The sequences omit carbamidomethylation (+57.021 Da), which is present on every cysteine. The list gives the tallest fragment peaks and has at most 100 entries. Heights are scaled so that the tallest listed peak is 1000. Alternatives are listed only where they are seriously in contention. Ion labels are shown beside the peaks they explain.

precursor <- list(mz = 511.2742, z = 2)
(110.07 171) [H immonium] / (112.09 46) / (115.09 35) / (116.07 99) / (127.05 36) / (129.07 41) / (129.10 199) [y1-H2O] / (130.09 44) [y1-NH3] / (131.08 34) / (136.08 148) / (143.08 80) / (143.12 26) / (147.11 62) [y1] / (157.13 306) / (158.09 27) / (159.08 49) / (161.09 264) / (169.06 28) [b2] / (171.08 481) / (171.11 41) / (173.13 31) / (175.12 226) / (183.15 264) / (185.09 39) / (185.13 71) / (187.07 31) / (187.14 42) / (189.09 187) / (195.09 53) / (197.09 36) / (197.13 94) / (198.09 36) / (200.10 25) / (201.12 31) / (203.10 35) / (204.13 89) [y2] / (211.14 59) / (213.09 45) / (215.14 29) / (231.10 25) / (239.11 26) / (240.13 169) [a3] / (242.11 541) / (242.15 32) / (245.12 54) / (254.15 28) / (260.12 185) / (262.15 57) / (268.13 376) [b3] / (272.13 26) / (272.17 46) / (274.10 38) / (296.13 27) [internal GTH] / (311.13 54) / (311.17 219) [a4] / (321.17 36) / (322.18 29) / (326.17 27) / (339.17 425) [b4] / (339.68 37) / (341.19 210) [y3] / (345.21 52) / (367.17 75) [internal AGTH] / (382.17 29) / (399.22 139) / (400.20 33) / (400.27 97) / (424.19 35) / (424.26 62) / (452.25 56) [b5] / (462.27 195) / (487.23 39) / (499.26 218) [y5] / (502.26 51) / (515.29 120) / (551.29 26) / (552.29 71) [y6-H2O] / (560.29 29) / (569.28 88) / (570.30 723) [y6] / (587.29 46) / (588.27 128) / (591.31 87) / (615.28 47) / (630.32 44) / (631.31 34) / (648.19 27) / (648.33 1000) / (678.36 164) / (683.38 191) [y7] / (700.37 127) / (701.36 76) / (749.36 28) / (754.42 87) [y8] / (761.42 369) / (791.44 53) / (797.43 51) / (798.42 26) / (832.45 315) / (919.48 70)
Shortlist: {"(pyro)-QGVAIAGTHGK": "95%"}
PTMs: cyclisation to pyroglutamate on the N-terminus
Elemental formula: C44H72N14O14
Cleavages seen: 8 of 10
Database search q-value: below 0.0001
Taxon: Cupriavidus metallidurans
Order not shown by the fragments: Q1-G2, G7-T8
Looks chimeric with: TSAIGESISR, charge 2, m/z 510.77; its peaks: y1 175.12, b2 189.09, b3 260.12, y2 262.15, y4 462.27, y5 591.31, y6 648.33, y7 761.42, y8 832.45, y9 919.48

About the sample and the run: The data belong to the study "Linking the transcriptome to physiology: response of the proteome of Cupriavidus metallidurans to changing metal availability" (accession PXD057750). The specimen is from Cupriavidus metallidurans CH34. Sample conditions: medium: Tris-buffered mineral salt medium with sodium gluconate. The digest was prepared with trypsin. For these measurements the instrument was Orbitrap Exploris 480 and fragmentation was done by HCD.